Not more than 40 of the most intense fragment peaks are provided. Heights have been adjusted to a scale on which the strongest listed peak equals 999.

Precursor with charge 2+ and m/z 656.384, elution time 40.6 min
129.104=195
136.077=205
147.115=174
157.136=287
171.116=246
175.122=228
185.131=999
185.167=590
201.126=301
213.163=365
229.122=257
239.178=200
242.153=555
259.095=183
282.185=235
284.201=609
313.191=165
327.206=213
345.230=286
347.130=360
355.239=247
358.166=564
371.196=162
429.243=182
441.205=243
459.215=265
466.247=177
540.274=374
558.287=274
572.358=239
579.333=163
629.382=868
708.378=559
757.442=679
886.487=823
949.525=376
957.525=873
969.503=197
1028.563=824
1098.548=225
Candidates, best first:
1. LAVAAEQGGAVGIR	99%
Mods: none; Chemical formula: C56H98N18O18; Calculated mass: 1310.7306 Da; Matched intensity: 57%; Bond coverage: 9 of 13; From protein: Putative N-acetylmannosamine-6-phosphate 2-epimerase (nanE, A0A1D2KAI5); Position in protein: 34-47; Species: Brochothrix thermosphacta
Fragment ions: 175.12 = y1 +R, 345.23 = y3 +GI, 572.36 = y6 +GAV, 629.38 = y7 +G, 757.44 = y8 +Q, 886.49 = y9 +E, 957.53 = y10 +A, 1028.56 = y11 +A, 185.13 = b2 +LA, 284.20 = b3 +V, 355.24 = b4 +A, 949.53 = b11-H2O, 157.14 = a2, 171.12 = internal AV, 242.15 = internal AVA, 313.19 = internal AVAA, 371.20 = internal VAAE

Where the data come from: Experimental condition: material: bacterial cells; medium: meat simulation medium; time: exponential growth phase. The digestion used trypsin. These are HCD spectra acquired on Q Exactive HF-X.